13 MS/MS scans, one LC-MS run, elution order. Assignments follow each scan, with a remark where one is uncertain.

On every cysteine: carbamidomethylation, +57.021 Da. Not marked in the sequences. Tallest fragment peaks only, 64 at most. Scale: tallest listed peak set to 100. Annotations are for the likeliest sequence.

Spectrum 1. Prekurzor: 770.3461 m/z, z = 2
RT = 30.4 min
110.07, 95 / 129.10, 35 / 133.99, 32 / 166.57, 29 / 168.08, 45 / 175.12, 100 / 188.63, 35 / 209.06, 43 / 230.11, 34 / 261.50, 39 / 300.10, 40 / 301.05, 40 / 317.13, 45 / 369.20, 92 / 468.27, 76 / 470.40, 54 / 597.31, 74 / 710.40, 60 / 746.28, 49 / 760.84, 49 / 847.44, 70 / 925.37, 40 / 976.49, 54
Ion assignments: 175.12 y1 +R; 369.20 y3 +GH; 468.27 y4 +V; 597.31 y5 +E; 710.40 y6 +I; 847.44 y7 +H; 976.49 y8 +E; 317.13 b3 +QGM; 168.08 b2-18; 300.10 b3-17; 760.84 precursor-18^2; 110.07 Imm-H
Assignment: QGMMDEHIEVGHR at M+1 - confident
Calculated mass: 1537.6766 Da; Intensity explained: 65%; Backbone bonds with an ion: 8 of 12; Taxon: Nitrospira moscoviensis

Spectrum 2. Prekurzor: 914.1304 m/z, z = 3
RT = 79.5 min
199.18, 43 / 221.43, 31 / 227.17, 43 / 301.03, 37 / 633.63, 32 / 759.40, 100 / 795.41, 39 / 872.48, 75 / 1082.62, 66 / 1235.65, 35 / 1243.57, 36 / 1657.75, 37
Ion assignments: 759.40 y6; 872.48 y7 +I; 1082.62 y9 +PI; 227.17 b2 +II; 1243.57 b12; 1657.75 b16; 199.18 a2
Assignment: IIGATAHYATEDLDEGPIIEQDVIR at M+1 - possible

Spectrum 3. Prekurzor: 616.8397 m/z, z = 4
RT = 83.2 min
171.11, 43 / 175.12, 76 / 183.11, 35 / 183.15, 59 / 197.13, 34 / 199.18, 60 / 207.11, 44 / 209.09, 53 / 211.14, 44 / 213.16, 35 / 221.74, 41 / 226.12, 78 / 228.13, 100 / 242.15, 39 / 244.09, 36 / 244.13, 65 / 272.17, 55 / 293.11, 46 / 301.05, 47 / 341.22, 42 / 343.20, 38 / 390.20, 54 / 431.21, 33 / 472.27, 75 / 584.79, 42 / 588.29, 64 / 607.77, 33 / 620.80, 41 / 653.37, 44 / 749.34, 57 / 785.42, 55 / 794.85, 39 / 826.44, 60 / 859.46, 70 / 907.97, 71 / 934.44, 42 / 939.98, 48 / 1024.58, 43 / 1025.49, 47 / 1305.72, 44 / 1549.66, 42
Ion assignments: 175.12 y1 +R; 272.17 y2 +P; 1305.72 y10; 653.37 y10^2; 859.46 y14^2; 228.13 b2 +IN; 785.42 b7-18
Assignment: INYELLGNQLPHIHWHLIPR at M+1 - probable
Calculated mass: 2462.3335 Da; Intensity explained: 21%; Backbone bonds with an ion: 5 of 19; Taxon: Nitrospira moscoviensis

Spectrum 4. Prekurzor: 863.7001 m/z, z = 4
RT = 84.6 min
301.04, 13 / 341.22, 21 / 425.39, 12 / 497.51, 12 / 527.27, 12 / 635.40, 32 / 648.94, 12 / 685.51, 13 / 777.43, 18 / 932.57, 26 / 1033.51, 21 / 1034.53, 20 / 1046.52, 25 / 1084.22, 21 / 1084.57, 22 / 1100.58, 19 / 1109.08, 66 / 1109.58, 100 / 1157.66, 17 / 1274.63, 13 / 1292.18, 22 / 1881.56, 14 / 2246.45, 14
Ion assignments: 635.40 y5; 932.57 y8 +PSL; 1157.66 y10 +PQ; 1109.08 y18^2; 1100.58 b10-18; 1109.58 y18^2+i
Assignment: TVIAFQAHHIDPAFYDRFYPQPSLPLIHR at M+2 - possible

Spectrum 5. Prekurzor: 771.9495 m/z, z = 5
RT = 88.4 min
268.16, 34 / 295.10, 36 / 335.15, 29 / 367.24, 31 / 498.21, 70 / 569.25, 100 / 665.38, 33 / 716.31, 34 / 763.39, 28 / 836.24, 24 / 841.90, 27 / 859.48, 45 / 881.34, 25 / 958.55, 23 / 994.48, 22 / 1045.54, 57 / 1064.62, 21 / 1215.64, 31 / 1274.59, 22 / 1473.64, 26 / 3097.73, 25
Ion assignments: 335.15 y2 +CR; 498.21 y3 +Y; 569.25 y4 +A; 716.31 y5 +F
Assignment: LAEEGTYHQFIPHTDRLDYVCAMYNNFAYCR at M+1 - possible

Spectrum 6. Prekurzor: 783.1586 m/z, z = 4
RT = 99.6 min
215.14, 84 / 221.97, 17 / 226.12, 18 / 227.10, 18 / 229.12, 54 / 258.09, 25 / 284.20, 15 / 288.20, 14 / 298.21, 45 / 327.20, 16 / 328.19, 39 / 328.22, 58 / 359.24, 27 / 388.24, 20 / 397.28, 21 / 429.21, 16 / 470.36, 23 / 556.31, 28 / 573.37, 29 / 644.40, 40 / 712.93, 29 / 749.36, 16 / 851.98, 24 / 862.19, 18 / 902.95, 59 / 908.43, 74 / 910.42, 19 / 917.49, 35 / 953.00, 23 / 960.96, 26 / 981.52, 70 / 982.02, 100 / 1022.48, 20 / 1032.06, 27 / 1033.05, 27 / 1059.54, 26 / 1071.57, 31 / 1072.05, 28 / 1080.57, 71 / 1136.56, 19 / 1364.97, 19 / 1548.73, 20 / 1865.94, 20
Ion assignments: 288.20 y2 +LR; 359.24 y3 +A; 573.37 y5 +TL; 644.40 y6 +A; 712.93 y13^2; 851.98 y15^2 +YD; 917.49 y16^2 +M; 953.00 y17^2 +A; 981.52 y18^2 +G; 1032.06 y19^2 +T; 1080.57 y20^2 +P; 298.21 b3 +AII; 397.28 b4 +V; 1071.57 y20-18^2; 1072.05 y20-17^2; 327.20 int(IVN); 982.02 y18^2+i
Assignment: AIIVNSPCNPTGAMYDRPTLEAIATLALR at M+1 - probable
Calculated mass: 3127.6158 Da; Intensity explained: 45%; Backbone bonds with an ion: 13 of 28; Taxon: Nitrospira moscoviensis

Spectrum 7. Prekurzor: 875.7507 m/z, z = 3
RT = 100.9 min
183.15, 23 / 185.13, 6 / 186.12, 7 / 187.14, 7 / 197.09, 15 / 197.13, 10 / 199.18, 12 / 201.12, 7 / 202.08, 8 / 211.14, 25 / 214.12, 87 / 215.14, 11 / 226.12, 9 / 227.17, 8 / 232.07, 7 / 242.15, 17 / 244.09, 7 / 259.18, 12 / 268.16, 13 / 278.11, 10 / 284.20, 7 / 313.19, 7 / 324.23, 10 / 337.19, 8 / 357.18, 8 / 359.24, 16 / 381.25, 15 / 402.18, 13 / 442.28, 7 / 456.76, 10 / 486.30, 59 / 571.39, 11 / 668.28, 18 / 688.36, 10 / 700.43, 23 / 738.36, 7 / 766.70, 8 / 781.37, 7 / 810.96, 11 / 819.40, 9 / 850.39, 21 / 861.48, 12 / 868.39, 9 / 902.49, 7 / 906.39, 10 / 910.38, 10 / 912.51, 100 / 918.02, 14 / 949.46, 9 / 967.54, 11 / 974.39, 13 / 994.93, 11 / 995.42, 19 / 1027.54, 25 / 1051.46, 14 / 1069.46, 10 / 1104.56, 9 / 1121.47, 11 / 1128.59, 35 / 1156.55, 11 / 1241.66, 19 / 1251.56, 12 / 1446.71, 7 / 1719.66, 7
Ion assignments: 974.39 y8; 1121.47 y9 +F; 1719.66 y14; 994.93 y17^2 +GIV; 1051.46 y18^2 +L; 1156.55 y20^2 +PL; 214.12 b2 +VN; 313.19 b3 +V; 197.09 b2-17; 186.12 a2
Assignment: VNVPLLGIVENMSHFVCGHCGER at M+1 - probable
Calculated mass: 2623.2458 Da; Intensity explained: 19%; Backbone bonds with an ion: 7 of 22; Taxon: Nitrospira moscoviensis

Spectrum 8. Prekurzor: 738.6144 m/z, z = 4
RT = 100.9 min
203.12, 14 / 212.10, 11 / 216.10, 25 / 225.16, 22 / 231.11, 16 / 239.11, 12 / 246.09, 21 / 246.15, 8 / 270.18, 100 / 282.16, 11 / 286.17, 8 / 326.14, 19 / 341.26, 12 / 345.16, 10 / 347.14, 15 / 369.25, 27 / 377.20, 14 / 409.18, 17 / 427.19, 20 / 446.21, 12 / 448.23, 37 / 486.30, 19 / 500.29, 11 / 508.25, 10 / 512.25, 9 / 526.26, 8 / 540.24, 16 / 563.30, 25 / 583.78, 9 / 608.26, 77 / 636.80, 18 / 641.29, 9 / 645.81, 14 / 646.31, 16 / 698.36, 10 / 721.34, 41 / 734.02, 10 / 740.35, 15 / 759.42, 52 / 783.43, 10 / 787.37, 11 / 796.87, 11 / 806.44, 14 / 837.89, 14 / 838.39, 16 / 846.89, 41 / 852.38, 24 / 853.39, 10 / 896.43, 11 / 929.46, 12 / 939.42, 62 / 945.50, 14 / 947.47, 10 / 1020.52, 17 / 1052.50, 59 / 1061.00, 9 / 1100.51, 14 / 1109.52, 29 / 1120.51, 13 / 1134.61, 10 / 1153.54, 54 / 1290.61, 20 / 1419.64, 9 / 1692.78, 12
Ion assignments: 246.15 y2 +AR; 377.20 y3 +M; 448.23 y4 +A; 608.26 y5 +C; 721.34 y6 +I; 852.38 y7 +M; 939.42 y8 +S; 1052.50 y9 +L; 1153.54 y10 +T; 1290.61 y11 +H; 645.81 y11^2; 1419.64 y12 +E; 1692.78 y15 +TTA; 846.89 y15^2; 896.43 y16^2 +V; 1061.00 y20^2; 1109.52 y21^2 +P; 270.18 b3 +GIV; 369.25 b4 +V; 636.80 y11-18^2; 837.89 y15-18^2; 1100.51 y21-18^2; 341.26 a4; 212.10 int(PGG); 216.10 int(NT); 239.11 int(HT); 326.14 int(PGGN); 345.16 int(ICA); 427.19 int(PGGNT); 526.26 int(PGGNTV); 646.31 y11^2+i; 838.39 y15-18^2+i
Assignment: GIVVM(ox)NTPGGNTVTTAEHTLSMICAMAR at M+3 - likely; GIVVMNTP(ox)GGNTVTTAEHTLSMICAMAR at M+3 - unlikely
The doubt is over which residue is modified.
Taxon: Nitrospira moscoviensis

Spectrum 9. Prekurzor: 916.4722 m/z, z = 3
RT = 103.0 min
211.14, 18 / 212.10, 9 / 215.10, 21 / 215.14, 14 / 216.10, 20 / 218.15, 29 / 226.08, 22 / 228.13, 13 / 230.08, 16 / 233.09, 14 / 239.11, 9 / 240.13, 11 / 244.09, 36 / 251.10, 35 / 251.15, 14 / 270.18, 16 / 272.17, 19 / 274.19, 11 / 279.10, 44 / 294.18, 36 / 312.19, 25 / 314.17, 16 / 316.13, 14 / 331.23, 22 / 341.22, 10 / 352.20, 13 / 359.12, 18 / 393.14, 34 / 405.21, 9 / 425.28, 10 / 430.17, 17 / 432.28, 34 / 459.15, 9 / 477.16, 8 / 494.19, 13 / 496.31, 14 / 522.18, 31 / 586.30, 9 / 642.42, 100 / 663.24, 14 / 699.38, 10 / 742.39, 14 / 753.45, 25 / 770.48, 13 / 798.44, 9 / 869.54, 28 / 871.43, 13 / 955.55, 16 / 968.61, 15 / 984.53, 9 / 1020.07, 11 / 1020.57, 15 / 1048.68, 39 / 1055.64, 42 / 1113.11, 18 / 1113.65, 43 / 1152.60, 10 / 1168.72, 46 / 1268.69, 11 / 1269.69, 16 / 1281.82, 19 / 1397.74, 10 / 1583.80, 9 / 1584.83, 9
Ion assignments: 218.15 y2 +AK; 331.23 y3 +L; 432.28 y4 +T; 642.42 y6 +PL; 770.48 y7 +Q; 869.54 y8 +V; 968.61 y9 +V; 1055.64 y10 +S; 1168.72 y11 +L; 1281.82 y12 +L; 955.55 y18^2; 1020.07 y19^2 +E; 1113.11 y20^2 +W; 279.10 b2 +YD; 393.14 b3 +N; 522.18 b4 +E; 753.45 y7-17; 251.10 a2; 494.19 a4; 211.14 int(PL); 215.14 int(LT); 216.10 int(NE-28); 226.08 int(NE-18); 228.13 int(VQ); 230.08 int(DN); 239.11 int(TH); 244.09 int(NE); 251.15 int(HL); 294.18 int(PLT-18); 312.19 int(PLT); 316.13 int(EW); 352.20 int(THL); 359.12 int(DNE); 425.28 int(PLTL); 430.17 int(NEW); 496.31 int(PLTLA); 1020.57 y19^2+i
Assignment: YDNEWEGVSFTHLLSVVQPLTLAK at M+1 - confident
Calculated mass: 2745.4014 Da; Intensity explained: 70%; Backbone bonds with an ion: 15 of 23; Taxon: Nitrospira moscoviensis

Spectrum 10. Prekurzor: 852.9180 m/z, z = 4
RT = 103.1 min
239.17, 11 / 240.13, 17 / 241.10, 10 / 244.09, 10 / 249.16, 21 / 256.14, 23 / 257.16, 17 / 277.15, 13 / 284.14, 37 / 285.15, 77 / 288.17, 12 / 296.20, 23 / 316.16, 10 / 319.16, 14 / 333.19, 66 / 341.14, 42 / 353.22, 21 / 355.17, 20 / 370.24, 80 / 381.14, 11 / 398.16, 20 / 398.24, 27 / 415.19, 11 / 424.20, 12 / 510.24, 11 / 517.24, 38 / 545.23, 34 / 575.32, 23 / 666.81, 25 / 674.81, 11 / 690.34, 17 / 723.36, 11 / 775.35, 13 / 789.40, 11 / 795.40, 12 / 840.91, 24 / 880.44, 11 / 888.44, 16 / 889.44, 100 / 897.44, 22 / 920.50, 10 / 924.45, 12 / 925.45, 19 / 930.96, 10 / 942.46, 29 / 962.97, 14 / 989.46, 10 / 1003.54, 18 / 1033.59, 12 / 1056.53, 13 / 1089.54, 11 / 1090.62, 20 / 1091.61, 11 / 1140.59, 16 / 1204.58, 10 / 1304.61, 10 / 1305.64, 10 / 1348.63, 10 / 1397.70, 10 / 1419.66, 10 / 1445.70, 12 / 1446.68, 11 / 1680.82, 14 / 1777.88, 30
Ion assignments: 333.19 y2 +WK; 575.32 y4 +EI; 690.34 y5 +D; 789.40 y6 +V; 1003.54 y8 +LT; 1140.59 y9 +H; 1397.70 y11 +EQ; 1680.82 y13 +PW; 840.91 y13^2; 1777.88 y14 +P; 889.44 y14^2; 962.97 y15^2 +M(ox); 285.15 b4; 398.24 b5 +L; 795.40 b9; 942.46 b10 +F; 316.16 y2-17; 880.44 y14-18^2; 930.96 y15-64^2; 924.45 b10-18; 925.45 b10-17; 257.16 a4; 370.24 a5; 244.09 int(NE); 256.14 int(PW-28); 284.14 int(PW); 341.14 int(PNE); 355.17 int(PWA); 398.16 int(PNEG); 510.24 int(PPWE); 545.23 int(PNEGF); 775.35 int(PPWEQH)
Assignment: GGIGLPNEGFPWASVM(ox)PPWEQHLTVDEIWK at M+2 - probable
Calculated mass: 3405.6492 Da; Intensity explained: 65%; Backbone bonds with an ion: 14 of 29; Taxon: Nitrospira moscoviensis

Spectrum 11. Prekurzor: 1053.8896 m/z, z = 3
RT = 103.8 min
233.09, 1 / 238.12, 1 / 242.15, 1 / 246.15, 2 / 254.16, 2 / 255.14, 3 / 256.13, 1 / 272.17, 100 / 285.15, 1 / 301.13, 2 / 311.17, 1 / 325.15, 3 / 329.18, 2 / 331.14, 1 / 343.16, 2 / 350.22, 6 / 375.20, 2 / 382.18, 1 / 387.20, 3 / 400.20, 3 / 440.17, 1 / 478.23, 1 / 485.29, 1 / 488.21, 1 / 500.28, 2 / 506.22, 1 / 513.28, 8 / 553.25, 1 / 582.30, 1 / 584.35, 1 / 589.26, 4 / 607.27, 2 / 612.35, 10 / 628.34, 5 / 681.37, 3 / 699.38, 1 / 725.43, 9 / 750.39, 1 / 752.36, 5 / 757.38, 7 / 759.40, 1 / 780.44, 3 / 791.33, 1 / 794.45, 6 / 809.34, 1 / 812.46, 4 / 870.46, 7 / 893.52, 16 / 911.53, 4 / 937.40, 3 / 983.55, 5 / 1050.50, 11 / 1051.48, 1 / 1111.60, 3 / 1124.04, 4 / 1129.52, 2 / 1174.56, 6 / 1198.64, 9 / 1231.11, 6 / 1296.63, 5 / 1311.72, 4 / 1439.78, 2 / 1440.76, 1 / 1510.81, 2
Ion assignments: 272.17 y2 +PR; 387.20 y3 +D; 500.28 y4 +L; 628.34 y5 +Q; 757.38 y6 +E; 870.46 y7 +L; 983.55 y8 +L; 1111.60 y9 +Q; 1198.64 y10 +S; 1311.72 y11 +L; 1439.78 y12 +Q; 1510.81 y13 +A; 350.22 b3 +LVH; 513.28 b4 +Y; 612.35 b5 +V; 725.43 b6 +L; 812.46 b7 +S; 911.53 b8 +V; 759.40 b14^2; 254.16 y2-18; 255.14 y2-17; 794.45 b7-18; 893.52 b8-18; 750.39 b14-18^2; 485.29 a4; 584.35 a5; 233.09 int(TM); 238.12 int(PTG-18); 242.15 int(QL); 256.13 int(PTG); 301.13 int(HY); 311.17 int(QLS-18); 329.18 int(QLS); 331.14 int(MAQ); 343.16 int(PTGS); 400.20 int(VHY); 506.22 int(PTGSY); 607.27 int(PTGSYT)
Assignment: LVHYVLSVPTGSYTMAQLSQLLEQLDPR at M+1 - confident
Calculated mass: 3157.6482 Da; Intensity explained: 77%; Backbone bonds with an ion: 19 of 27; Taxon: Nitrospira moscoviensis

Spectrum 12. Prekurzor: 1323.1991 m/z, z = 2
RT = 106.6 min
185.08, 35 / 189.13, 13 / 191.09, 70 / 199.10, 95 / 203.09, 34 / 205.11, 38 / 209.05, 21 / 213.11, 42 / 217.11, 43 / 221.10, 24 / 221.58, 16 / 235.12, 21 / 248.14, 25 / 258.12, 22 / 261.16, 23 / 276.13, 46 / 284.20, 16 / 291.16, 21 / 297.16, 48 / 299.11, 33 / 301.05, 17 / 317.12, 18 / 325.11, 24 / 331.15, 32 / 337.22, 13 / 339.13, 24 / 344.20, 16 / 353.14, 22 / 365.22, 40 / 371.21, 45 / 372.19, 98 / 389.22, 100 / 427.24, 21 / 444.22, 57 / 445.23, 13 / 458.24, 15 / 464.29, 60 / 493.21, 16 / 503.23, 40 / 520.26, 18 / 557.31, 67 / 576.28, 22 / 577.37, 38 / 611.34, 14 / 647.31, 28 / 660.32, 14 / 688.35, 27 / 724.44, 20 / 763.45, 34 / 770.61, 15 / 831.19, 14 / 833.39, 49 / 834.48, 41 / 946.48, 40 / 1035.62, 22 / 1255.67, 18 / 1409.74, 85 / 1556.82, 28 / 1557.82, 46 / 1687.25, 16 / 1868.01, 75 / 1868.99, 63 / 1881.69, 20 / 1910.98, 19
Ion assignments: 576.28 y4; 647.31 y5 +A; 833.39 y6 +W; 946.48 y7 +L; 1255.67 y10 +PLV; 1409.74 y12 +PG; 1556.82 y13 +F; 1868.01 y16 +PTI; 276.13 b2 +QF; 389.22 b3 +L; 520.26 b4 +M; 258.12 b2-18; 371.21 b3-18; 372.19 b3-17; 503.23 b4-17; 660.32 b6-18; 248.14 a2; 365.22 int(PGPL); 464.29 int(PGPLV); 577.37 int(PGPLVL); 1557.82 y13+i
Assignment: QFLMASVPTIFPGPLVLWAWNEK at M+1 - confident
Calculated mass: 2643.3923 Da; Intensity explained: 43%; Backbone bonds with an ion: 11 of 22; Taxon: Nitrospira moscoviensis

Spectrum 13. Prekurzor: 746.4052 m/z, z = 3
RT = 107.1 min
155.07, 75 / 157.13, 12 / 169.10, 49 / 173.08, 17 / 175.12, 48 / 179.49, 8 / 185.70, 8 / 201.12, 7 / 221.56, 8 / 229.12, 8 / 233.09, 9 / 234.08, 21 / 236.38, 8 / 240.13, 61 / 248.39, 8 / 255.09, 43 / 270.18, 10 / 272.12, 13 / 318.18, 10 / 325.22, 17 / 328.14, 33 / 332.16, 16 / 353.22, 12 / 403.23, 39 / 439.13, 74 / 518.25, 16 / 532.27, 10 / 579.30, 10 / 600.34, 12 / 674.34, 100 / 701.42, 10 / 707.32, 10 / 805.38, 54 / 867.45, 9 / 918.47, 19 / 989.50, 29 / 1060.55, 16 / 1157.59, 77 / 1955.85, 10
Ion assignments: 175.12 y1 +R; 403.23 y3 +VE; 518.25 y4 +D; 674.34 y6 +GV; 805.38 y7 +M; 918.47 y8 +L; 989.50 y9 +A; 1060.55 y10 +A; 1157.59 y11 +P; 579.30 y11^2; 867.45 b8; 233.09 b2-18; 332.16 b3-18; 532.27 b5-18; 169.10 int(PA); 201.12 int(LS); 229.12 int(VE); 240.13 int(PAA); 272.12 int(GVD); 318.18 int(LFG); 353.22 int(PAAL)
Assignment: YSVLSLFGLVPAALMGVDVER at M+1 - confident
Calculated mass: 2235.1973 Da; Intensity explained: 62%; Backbone bonds with an ion: 10 of 20; Taxon: Nitrospira moscoviensis

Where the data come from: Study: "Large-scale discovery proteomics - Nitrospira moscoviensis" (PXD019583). This sample is of Nitrospira moscoviensis origin. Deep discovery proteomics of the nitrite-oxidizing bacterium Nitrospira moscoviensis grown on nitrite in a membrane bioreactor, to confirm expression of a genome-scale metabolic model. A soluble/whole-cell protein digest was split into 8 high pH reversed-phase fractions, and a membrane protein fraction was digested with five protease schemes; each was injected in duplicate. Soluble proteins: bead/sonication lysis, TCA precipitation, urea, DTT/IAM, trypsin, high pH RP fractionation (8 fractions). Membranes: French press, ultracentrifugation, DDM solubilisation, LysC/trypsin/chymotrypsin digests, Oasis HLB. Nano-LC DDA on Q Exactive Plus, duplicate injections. Protein cleavage by trypsin.